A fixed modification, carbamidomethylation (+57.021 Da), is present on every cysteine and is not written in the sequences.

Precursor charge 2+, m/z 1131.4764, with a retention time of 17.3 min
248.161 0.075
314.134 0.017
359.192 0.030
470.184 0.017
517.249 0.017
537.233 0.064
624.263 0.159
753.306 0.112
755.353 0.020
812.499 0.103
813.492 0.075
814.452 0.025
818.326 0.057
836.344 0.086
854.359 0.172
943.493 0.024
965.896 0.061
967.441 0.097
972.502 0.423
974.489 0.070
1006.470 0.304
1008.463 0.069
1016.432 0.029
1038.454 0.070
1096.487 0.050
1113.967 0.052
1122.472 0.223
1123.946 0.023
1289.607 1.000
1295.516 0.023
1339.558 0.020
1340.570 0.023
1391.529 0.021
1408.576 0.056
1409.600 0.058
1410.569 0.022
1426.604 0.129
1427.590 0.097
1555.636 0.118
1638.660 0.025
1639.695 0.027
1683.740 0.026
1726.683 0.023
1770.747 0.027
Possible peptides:
1) ETTCSKESNEELTESCETK: 99%
PTMs: only the fixed ones
Theoretical neutral mass: 2260.9311 Da
Precursor mass error: +3.1 ppm
Explained intensity: 41%
Ions assigned:
ion	m/z
y2	248.161
y4	537.233
y5	624.263
y6	753.306
y7	854.359
y8	967.441
y9	1096.487
y11	1339.558
y12	1426.604
y13	1555.636
y14	1683.740
y15	1770.747
y16++	965.896
y17++	1016.432
b7	836.344
b11	1295.516
b12	1408.576
b14	1638.660
y3-H2O	359.192
y12-NH3	1409.600
b3-H2O	314.134
b7-H2O	818.326
p-H2O++	1122.472
y11 13C	1340.570

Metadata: Taxon: Homo sapiens. For digestion, trypsin was used. Analysis was carried out on Q Exactive HF.